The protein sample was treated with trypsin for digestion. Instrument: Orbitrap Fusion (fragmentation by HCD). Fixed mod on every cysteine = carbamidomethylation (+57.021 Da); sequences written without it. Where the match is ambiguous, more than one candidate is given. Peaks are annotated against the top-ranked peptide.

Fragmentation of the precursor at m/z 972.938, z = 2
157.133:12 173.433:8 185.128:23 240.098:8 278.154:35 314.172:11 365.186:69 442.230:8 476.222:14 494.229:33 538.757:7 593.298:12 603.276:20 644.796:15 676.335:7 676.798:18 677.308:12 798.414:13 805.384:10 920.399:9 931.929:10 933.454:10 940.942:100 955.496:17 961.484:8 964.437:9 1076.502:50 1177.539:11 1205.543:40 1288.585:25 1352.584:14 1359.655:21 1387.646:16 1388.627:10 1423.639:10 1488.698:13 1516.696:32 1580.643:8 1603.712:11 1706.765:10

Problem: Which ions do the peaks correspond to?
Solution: 278.154 y2 | 365.186 y3 | 494.229 y4 | 593.298 y5 | 185.128 b2 | 314.172 b3 | 442.230 b4 | 798.414 b7 | 961.484 b8 | 1076.502 b9 | 538.757 b9++ | 1205.543 b10 | 603.276 b10++ | 1352.584 b11 | 676.798 b11++ | 476.222 y4-H2O | 676.335 y6-CH4SO | 805.384 y7-CH4SO | 920.399 y8-CH4SO | 1288.585 b11-CH4SO | 1387.646 b12-CH4SO | 1516.696 b13-CH4SO | 157.133 a2 | 940.942 precursor-CH4SO++

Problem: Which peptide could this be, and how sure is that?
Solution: LAEQAERYDEM(ox)VESMK, high, 99%

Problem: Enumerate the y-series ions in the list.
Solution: y2, y3, y4 and y5.

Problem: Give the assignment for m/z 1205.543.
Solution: The peak at m/z 1205.543 belongs to b10, i.e. the first 10 residues (LAEQAERYDE), charge 1+.